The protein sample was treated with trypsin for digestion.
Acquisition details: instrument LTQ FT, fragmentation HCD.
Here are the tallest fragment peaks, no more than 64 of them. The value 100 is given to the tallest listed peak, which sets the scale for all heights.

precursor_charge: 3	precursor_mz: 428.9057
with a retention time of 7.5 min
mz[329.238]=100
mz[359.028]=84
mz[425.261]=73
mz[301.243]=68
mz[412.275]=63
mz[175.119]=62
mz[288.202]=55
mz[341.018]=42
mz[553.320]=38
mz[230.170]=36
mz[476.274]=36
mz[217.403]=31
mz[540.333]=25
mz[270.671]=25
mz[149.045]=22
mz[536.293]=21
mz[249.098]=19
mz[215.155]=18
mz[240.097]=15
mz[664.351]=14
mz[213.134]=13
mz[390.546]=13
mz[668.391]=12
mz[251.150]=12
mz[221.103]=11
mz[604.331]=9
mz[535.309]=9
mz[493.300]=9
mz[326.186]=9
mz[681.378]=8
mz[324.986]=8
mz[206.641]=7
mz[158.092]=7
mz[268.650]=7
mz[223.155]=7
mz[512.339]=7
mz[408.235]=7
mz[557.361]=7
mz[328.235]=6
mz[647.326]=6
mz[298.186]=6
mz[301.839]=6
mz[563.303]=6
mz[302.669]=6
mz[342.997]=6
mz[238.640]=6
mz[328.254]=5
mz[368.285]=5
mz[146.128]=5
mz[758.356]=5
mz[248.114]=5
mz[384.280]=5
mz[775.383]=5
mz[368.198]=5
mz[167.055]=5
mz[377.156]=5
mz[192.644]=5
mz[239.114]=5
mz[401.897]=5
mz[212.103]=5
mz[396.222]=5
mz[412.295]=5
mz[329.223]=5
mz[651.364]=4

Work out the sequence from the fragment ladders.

Neutral mass 1283.695 Da (precursor m/z 428.9057, 3+).

Here is the y series, read from the C-terminus and starting from water plus a proton (19.018):
y1 175.119: +156.101 = R
y2 288.202: +113.083 = L/I
y3 425.261: +137.059 = H
y4 553.320: +128.059 = Q
y5 681.378: +128.058 = Q
Step from the last y ion to MH+: 603.32 = a gap that this step does not resolve

b ions in order from the N-terminus, measured from a proton (1.007):
b1 329.238: +328.231 = V with the terminal +229.16
b2 476.274: +147.036 = M(+15.99)
b3 604.331: +128.057 = Q

We match the spectrum to [TMT6plex]-VM[Oxidation]QQQHLR, calculated mass 1283.697 Da. Note that the steps do not separate L from I.

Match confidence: 0.99
Ions assigned: [(158.092, "y1-NH3"), (175.119, "y1"), (213.134, "y3(2+)"), (223.155, "int HL-CO"), (230.170, "tag ion"), (251.150, "int HL"), (268.650, "y4-NH3(2+)"), (288.202, "y2"), (301.243, "a1"), (329.238, "b1"), (408.235, "y3-NH3"), (412.275, "b2-CH4SO"), (425.261, "y3"), (476.274, "b2"), (535.309, "y4-H2O"), (536.293, "y4-NH3"), (540.333, "b3-CH4SO"), (553.320, "y4"), (604.331, "b3"), (664.351, "y5-NH3"), (668.391, "b4-CH4SO"), (681.378, "y5")]